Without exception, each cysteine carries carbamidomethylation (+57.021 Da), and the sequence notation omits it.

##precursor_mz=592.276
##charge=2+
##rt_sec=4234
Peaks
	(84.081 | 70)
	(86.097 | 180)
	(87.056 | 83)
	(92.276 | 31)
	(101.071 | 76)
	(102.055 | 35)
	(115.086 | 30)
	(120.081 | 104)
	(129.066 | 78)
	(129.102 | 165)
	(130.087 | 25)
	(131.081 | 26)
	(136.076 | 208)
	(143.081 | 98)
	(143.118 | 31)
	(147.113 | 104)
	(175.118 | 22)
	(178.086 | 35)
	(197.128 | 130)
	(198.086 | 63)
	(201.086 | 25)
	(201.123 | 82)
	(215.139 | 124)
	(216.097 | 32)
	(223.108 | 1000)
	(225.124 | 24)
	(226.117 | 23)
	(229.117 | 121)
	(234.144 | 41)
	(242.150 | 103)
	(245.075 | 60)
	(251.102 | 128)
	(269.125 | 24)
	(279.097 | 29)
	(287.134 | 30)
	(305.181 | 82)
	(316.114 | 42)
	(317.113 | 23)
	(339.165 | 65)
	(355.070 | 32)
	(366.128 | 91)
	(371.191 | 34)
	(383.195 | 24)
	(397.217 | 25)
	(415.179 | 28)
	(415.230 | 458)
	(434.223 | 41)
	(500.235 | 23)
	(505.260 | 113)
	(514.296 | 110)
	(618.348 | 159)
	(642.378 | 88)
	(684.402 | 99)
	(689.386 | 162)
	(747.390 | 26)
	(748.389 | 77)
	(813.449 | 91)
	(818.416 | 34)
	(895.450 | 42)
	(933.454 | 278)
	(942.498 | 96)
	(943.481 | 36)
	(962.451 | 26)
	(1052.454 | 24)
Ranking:
#1 SYDEALAEASK, confident
Molecular formula: C50H78N12O21 | Calculated monoisotopic mass: 1182.5404 Da | Share of listed intensity explained: 52%
Interpreted peaks: a2 (223.108), y9 (933.454), imm Y (136.076), imm L/I (86.097), y1-H2O (129.102), y7 (689.386), y6 (618.348), b2 (251.102), y5 (505.260), y1 (147.113), b3 (366.128), y3 (305.181), imm K-NH3 (84.081), int(DE) (245.075), int(DEA) (316.114), y2 (234.144), y4 (434.223), imm E (102.055), y8 (818.416), int(YD) (279.097), y1-NH3 (130.087), int(EA) (201.086)

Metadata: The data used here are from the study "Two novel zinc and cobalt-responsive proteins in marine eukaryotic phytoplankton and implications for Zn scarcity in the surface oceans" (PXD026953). Sample details: organism: Thalassiosira pseudonana; strain: CCMP1335; material: whole cells; treatment: zinc added (no cobalt); time: log phase; medium: EDTA-buffered trace metal seawater medium. Digestion protease: trypsin. Instrument: Q Exactive.